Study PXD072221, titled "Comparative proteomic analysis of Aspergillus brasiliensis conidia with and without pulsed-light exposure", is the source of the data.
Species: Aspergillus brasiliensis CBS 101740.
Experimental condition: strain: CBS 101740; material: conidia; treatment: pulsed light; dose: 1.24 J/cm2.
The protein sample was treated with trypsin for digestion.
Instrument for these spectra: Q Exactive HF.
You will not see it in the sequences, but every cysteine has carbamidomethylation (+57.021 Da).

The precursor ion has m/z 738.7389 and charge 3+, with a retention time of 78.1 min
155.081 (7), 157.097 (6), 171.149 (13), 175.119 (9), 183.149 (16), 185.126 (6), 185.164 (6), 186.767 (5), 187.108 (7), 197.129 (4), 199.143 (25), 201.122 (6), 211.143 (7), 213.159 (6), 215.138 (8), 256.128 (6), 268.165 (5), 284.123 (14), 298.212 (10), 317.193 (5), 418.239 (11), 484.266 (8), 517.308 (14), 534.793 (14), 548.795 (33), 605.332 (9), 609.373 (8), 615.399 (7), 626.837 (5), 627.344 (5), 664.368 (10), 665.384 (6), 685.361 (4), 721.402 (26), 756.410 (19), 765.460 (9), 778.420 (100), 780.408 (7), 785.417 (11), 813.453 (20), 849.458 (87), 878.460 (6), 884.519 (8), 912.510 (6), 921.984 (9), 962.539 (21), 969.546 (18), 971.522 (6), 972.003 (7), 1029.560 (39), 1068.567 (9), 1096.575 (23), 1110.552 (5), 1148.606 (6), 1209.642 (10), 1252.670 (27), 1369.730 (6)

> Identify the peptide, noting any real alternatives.
GVPLRLEFGPGELAGGFVTAAR, probability 99%

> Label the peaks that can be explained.
y8 = 778.420; y9 = 849.458; y20 2+ = 1029.560; b12 = 1252.670; y7 = 721.402; y10 = 962.539; b9 = 969.546; internal PL-CO = 183.149; internal PGE = 284.123; y5 = 517.308; y4 = 418.239; y1 = 175.119; b7 = 765.460; internal PLRLE = 609.373; internal PL = 211.143; internal GP = 155.081; y12 = 1148.606; internal LA = 185.126; internal VT = 201.122; b2 = 157.097; b12 2+ 13C = 627.344; b12 2+ = 626.837; y3 = 317.193; internal VP = 197.129

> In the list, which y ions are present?
y1, y3, y4, y5, y7, y8, y9, y10, y12 and y20.

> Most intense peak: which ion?
mz=778.420; ion=y8; description=the last 8 residues (GGFVTAAR), charge 1+

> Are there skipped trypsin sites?
Yes; the enzyme missed 1, after R5.

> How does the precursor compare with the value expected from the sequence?
The calculated m/z comes out at 738.7392, for an error of -0.4 ppm.